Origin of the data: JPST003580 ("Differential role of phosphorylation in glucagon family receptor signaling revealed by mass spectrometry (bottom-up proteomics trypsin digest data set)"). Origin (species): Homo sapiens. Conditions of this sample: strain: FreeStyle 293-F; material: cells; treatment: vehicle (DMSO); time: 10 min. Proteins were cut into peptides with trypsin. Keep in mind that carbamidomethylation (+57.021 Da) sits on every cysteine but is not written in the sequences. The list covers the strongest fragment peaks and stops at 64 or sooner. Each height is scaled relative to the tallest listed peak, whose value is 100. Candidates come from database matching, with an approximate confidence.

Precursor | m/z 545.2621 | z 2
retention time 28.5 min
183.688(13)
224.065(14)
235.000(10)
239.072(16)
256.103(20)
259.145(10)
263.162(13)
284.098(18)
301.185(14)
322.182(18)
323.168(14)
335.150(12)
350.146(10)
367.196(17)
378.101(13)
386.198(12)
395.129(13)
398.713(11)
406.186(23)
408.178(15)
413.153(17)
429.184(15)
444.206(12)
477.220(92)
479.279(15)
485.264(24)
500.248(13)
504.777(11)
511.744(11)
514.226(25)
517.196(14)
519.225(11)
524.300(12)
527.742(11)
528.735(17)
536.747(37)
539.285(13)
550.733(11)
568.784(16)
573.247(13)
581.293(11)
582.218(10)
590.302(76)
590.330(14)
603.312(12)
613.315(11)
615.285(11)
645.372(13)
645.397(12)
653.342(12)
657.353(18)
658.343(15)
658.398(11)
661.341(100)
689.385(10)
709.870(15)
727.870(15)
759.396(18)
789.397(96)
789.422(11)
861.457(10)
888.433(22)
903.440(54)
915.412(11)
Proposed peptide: WNQALAACR
Match confidence: confident, 99%
Molecular formula: C46H72N16O13S | Theoretical neutral mass: 1088.5185 Da | Mass error: -8.2 ppm | Intensity explained: 43% | Cleavages seen: 8 of 8 | Protein: Gastric inhibitory polypeptide receptor (GIPR, P48546) | Position in protein: 209-217 | Taxon: Homo sapiens | Measured neutral mass: 1088.510 Da | Peptide ends: one end was not made by the enzyme | Stretches of unproven order: none
Fragment annotation: [(335.150, "y(2)+ +CR"), (406.186, "y(3)+ +A"), (477.220, "y(4)+ +A"), (590.302, "y(5)+ +L"), (661.341, "y(6)+ +A"), (789.397, "y(7)+ +Q"), (903.440, "y(8)+ +N"), (429.184, "b(3)+ +WNQ"), (613.315, "b(5)+ +AL"), (915.412, "b(8)+ +AAC"), (284.098, "b(2)-NH3+"), (536.747, "precursor-NH3++")]